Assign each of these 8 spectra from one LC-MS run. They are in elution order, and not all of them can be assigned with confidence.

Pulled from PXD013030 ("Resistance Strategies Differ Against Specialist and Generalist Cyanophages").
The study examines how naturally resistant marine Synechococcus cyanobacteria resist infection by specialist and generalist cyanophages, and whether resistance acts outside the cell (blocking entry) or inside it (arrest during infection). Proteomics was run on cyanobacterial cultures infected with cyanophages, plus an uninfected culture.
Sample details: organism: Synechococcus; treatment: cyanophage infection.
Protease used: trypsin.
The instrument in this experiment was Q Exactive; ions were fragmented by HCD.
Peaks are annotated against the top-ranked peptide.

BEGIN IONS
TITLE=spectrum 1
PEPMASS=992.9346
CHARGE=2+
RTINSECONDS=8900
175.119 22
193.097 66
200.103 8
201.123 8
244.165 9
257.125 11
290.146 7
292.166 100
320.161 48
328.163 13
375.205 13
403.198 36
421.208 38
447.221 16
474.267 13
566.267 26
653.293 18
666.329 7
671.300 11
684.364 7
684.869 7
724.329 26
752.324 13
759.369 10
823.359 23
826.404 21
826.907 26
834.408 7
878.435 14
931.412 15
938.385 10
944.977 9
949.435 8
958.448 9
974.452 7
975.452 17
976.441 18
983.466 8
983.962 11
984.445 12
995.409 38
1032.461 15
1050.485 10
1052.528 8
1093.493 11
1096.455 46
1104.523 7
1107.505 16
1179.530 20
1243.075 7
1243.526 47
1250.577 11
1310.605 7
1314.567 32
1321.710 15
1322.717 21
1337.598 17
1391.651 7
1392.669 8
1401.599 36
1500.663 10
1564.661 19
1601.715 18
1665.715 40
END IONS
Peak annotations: 175.119 (y1); 290.146 (y2); 752.324 (y6); 823.359 (y7); 938.385 (y8); 995.409 (y9); 1096.455 (y10); 1243.526 (y11); 1314.567 (y12); 1401.599 (y13); 1564.661 (y14); 1665.715 (y15); 320.161 (b2); 421.208 (b3); 671.300 (b5); 931.412 (y9-CH4SO); 1032.461 (y10-CH4SO); 1179.530 (y11-CH4SO); 1337.598 (y13-CH4SO); 1500.663 (y14-CH4SO); 1601.715 (y15-CH4SO); 403.198 (b3-H2O); 566.267 (b4-H2O); 653.293 (b5-H2O); 724.329 (b6-H2O); 193.097 (a1); 292.166 (a2); 201.123 (internal VT)
Sequence: [+57.0215]-YVTYSAFTGDASVM[+15.9949]EDR, likely, 70%

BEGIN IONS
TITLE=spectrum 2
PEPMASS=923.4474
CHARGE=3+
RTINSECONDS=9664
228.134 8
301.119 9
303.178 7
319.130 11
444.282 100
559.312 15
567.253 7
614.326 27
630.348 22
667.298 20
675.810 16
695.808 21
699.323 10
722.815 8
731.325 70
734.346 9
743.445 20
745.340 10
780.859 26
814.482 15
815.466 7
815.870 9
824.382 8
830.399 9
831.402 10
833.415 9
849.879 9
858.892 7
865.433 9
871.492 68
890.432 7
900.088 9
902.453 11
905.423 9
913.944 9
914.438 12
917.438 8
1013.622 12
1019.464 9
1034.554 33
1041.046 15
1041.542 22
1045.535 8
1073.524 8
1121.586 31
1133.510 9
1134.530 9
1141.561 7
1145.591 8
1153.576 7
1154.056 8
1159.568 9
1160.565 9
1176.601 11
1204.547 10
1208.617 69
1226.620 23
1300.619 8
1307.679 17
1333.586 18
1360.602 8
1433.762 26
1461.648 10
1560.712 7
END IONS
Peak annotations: 444.282 (y4); 559.312 (y5); 630.348 (y6); 871.492 (y9); 1034.554 (y10); 1121.586 (y11); 1208.617 (y12); 1307.679 (y13); 1153.576 (y22^2); 1300.619 (y24^2); 1019.464 (b9); 1133.510 (b10); 567.253 (b10^2); 1204.547 (b11); 1333.586 (b12); 667.298 (b12^2); 1461.648 (b13); 731.325 (b13^2); 1560.712 (b14); 780.859 (b14^2); 824.382 (b15^2); 722.815 (b13-NH3^2); 815.870 (b15-NH3^2); 858.892 (b16-H2O^2); 917.438 (p-H2O^3); 228.134 (internal QV)
Sequence: APM[+15.9949]FN[+0.9840]ADRVNAEQVSSYGALADPSLK, probable, 85% or APM[+15.9949]FNADRVN[+0.9840]AEQVSSYGALADPSLK, unlikely, 5%
Positional isomers that this scan does not fully resolve.
Formula: C119H186N32O42S; Share of listed intensity explained: 57%

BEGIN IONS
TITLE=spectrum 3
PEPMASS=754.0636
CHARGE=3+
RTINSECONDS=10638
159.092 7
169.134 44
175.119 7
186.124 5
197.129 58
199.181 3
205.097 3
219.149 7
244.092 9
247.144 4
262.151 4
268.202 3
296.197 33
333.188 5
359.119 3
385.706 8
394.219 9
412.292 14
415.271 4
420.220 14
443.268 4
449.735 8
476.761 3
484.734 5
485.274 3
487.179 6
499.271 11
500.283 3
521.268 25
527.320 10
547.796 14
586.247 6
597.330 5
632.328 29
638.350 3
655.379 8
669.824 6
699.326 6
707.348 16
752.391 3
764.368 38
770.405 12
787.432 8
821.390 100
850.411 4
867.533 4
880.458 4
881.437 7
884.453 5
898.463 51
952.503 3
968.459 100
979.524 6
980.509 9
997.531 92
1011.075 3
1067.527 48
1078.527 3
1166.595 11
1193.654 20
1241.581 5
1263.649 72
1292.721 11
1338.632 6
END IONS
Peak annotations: 175.119 (y1); 262.151 (y2); 333.188 (y3); 420.220 (y4); 521.268 (y5); 707.348 (y6); 764.368 (y7); 821.390 (y8); 968.459 (y9); 484.734 (y9^2); 1067.527 (y10); 1166.595 (y11); 1263.649 (y12); 632.328 (y12^2); 186.124 (b1); 412.292 (b3); 527.320 (b4); 655.379 (b5); 770.405 (b6); 385.706 (b6^2); 898.463 (b7); 449.735 (b7^2); 997.531 (b8); 499.271 (b8^2); 547.796 (b9^2); 1193.654 (b10); 597.330 (b10^2); 1292.721 (b11); 638.350 (b5-NH3); 752.391 (b6-H2O); 880.458 (b7-H2O); 881.437 (b7-NH3); 979.524 (b8-H2O); 980.509 (b8-NH3); 169.134 (internal VP-CO); 197.129 (internal VP); 205.097 (internal FG); 219.149 (internal VF-CO); 244.092 (internal DQ); 247.144 (internal VF); 296.197 (internal VPV); 359.119 (internal DQD); 443.268 (internal PVVF); 487.179 (internal DQDQ); 159.092 (imm W)
Sequence: [+57.0215]-KLIDQDQVPVVFGGWTSASR, likely, 65% or K[+57.0215]LIDQDQVPVVFGGWTSASR, unlikely, 20%
Positional isomers that this scan does not fully resolve.

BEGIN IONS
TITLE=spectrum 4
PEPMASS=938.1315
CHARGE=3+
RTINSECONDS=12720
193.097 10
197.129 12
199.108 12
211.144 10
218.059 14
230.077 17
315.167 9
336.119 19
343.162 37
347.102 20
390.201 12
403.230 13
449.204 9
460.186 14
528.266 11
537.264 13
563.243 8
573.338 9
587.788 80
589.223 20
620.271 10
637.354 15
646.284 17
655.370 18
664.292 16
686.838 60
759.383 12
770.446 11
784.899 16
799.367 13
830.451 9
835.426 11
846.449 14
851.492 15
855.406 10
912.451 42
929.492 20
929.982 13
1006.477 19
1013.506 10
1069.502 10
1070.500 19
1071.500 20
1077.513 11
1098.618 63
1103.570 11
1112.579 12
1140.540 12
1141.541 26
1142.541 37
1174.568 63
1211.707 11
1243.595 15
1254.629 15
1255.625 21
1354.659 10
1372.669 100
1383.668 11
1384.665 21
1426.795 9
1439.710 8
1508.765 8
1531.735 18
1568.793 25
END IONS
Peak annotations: 403.230 (y3); 573.338 (y5); 846.449 (y7); 1006.477 (y8); 1077.513 (y9); 1174.568 (y10); 587.788 (y10^2); 1372.669 (y12); 686.838 (y12^2); 1568.793 (y14); 784.899 (y14^2); 835.426 (y15^2); 218.059 (b2); 347.102 (b3); 460.186 (b4); 589.223 (b5); 799.367 (b7); 912.451 (b8); 1013.506 (b9); 1142.541 (b10); 1243.595 (b11); 1439.710 (b13); 1354.659 (y12-H2O); 1103.570 (y20-NH3^2); 197.129 (internal PV); 199.108 (internal TP); 211.144 (internal PL); 655.370 (internal PLLTET)
Sequence: GC[+57.0215]ELEPLLTETPVPTPAC[+57.0215]SWAVVER as its M+1 isotope, confident, 99%
Formula: C123H195N31O40S2; Share of listed intensity explained: 55%

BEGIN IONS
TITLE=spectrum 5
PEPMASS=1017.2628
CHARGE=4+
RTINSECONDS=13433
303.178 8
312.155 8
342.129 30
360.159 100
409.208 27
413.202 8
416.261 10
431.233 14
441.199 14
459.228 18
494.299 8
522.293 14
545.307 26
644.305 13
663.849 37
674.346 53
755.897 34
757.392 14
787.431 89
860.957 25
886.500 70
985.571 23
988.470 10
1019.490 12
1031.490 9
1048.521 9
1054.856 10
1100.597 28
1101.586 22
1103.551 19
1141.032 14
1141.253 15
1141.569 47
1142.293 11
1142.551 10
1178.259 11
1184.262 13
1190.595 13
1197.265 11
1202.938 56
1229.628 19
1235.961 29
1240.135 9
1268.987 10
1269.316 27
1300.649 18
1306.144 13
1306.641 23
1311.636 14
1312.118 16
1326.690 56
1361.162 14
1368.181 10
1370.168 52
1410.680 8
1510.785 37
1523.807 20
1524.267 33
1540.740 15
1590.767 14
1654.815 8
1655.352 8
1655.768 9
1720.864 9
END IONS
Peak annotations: 303.178 (y2); 416.261 (y3); 545.307 (y4); 674.346 (y5); 787.431 (y6); 886.500 (y7); 985.571 (y8); 1100.597 (y9); 1229.628 (y10); 1326.690 (y11); 663.849 (y11^2); 1368.181 (y23^2); 1654.815 (y28^2); 1103.551 (y28^3); 1141.253 (y29^3); 1202.938 (y31^3); 1235.961 (y32^3); 1268.987 (y33^3); 360.159 (b3); 459.228 (b4); 644.305 (b6); 757.392 (b7); 1019.490 (b9); 1306.144 (b23^2); 1370.168 (b24^2); 1540.740 (b27^2); 1141.569 (y19-NH3^2); 1190.595 (y20-H2O^2); 1361.162 (b24-H2O^2); 431.233 (a4); 342.129 (internal PED); 441.199 (internal PEDV); 1269.316 (y33^3 iso1); 1306.641 (b23^2 iso1)
Sequence: MEVVGQLFDPTLHEAVLREESTEQPEDVVIEELQR as its M+1 isotope, confident, 99%
Formula: C176H282N46O62S; Share of listed intensity explained: 69%

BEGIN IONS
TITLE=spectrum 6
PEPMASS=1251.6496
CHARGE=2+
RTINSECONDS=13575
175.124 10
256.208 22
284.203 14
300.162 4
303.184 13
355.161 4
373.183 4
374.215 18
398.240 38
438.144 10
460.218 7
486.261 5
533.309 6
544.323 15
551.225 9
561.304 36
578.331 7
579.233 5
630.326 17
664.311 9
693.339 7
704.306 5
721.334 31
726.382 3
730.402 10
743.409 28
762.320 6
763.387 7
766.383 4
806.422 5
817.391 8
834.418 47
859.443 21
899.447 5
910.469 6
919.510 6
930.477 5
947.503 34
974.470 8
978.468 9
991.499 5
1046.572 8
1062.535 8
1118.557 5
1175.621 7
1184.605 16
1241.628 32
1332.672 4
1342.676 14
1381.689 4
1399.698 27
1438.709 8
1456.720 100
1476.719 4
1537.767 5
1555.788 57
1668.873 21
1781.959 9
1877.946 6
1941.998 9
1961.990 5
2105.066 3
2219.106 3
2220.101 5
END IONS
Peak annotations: 374.215 (y4); 544.323 (y6); 730.402 (y7); 859.443 (y8); 974.470 (y9); 1184.605 (y11); 1241.628 (y12); 1342.676 (y13); 1399.698 (y14); 1456.720 (y15); 1555.788 (y16); 1668.873 (y17); 1781.959 (y18); 1941.998 (y19); 2105.066 (y20); 2219.106 (y21); 398.240 (b3); 561.304 (b4); 721.334 (b5); 834.418 (b6); 947.503 (b7); 1046.572 (b8); 1381.689 (y14-H2O); 1438.709 (y15-H2O); 1537.767 (y16-H2O); 704.306 (b5-NH3); 817.391 (b6-NH3); 930.477 (b7-NH3); 533.309 (a4); 693.339 (a5); 806.422 (a6); 919.510 (a7); 438.144 (internal NYC[+57.0215]); 551.225 (internal INYC[+57.0215]); 2220.101 (y21 iso1)
Sequence: [+57.0215]-LINYC[+57.0215]LIVGGTGPLDEWGIAGAR, likely, 70%

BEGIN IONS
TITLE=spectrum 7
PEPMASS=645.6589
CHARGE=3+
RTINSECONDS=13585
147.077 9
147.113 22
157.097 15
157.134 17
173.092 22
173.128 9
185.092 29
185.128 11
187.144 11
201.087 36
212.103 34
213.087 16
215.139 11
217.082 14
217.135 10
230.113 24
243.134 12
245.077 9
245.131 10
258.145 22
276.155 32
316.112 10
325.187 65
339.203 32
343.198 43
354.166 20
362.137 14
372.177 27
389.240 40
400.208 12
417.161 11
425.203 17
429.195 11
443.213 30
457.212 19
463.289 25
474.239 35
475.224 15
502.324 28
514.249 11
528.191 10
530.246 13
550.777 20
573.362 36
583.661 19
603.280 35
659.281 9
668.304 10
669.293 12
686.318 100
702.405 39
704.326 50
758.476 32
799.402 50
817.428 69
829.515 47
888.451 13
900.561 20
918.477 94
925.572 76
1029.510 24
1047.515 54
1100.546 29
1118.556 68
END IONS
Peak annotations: 147.113 (y1); 276.155 (y2); 389.240 (y3); 502.324 (y4); 573.362 (y5); 702.405 (y6); 918.477 (y8); 1047.515 (y9); 230.113 (b2); 343.198 (b3); 474.239 (b4); 603.280 (b5); 704.326 (b6); 888.451 (b8); 258.145 (y2-H2O); 1029.510 (y9-H2O); 550.777 (y10-H2O^2); 212.103 (b2-H2O); 325.187 (b3-H2O); 686.318 (b6-H2O); 799.402 (b7-H2O); 157.134 (internal IA-CO); 173.092 (internal AE-CO); 185.128 (internal IA); 187.144 (internal TL-CO); 201.087 (internal AE); 215.139 (internal TL); 217.082 (internal TD); 217.135 (internal LM-CO); 243.134 (internal IE); 245.077 (internal DE); 245.131 (internal LM); 316.112 (internal DEA); 362.137 (internal MET); 417.161 (internal AETD); 429.195 (internal DEAL); 475.224 (internal TLME)
Sequence: [+57.0215]-ATLMETIAETDEALIEK, likely, 70%

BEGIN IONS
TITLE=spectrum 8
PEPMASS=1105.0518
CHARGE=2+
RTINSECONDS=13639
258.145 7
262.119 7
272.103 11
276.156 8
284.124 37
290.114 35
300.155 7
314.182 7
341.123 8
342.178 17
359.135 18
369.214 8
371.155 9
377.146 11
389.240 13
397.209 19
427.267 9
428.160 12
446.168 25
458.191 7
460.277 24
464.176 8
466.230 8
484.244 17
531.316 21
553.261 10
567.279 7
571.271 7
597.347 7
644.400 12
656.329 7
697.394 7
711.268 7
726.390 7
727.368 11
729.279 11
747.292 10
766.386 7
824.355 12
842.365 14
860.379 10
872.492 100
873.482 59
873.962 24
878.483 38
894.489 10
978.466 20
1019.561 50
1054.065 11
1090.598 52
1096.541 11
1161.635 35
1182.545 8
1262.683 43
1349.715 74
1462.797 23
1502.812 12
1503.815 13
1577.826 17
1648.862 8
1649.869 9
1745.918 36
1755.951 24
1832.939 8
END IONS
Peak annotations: 276.156 (y2); 389.240 (y3); 460.277 (y4); 531.316 (y5); 644.400 (y6); 872.492 (y8); 1019.561 (y9); 1090.598 (y10); 1161.635 (y11); 1262.683 (y12); 1349.715 (y13); 1462.797 (y14); 1577.826 (y15); 1648.862 (y16); 1745.918 (y17); 1832.939 (y18); 290.114 (b2); 377.146 (b3); 464.176 (b4); 747.292 (b7); 860.379 (b8); 258.145 (y2-H2O); 272.103 (b2-H2O); 359.135 (b3-H2O); 446.168 (b4-H2O); 729.279 (b7-H2O); 842.365 (b8-H2O); 262.119 (a2); 1096.541 (p-NH3^2); 284.124 (internal PAD); 300.155 (internal ADL); 371.155 (internal SPAD); 397.209 (internal PADL); 484.244 (internal PADLS); 597.347 (internal PMLAAL); 1649.869 (y16 iso1)
Sequence: SW[+15.9949]SSPADLSTAAFPMLAALEK, likely, 75%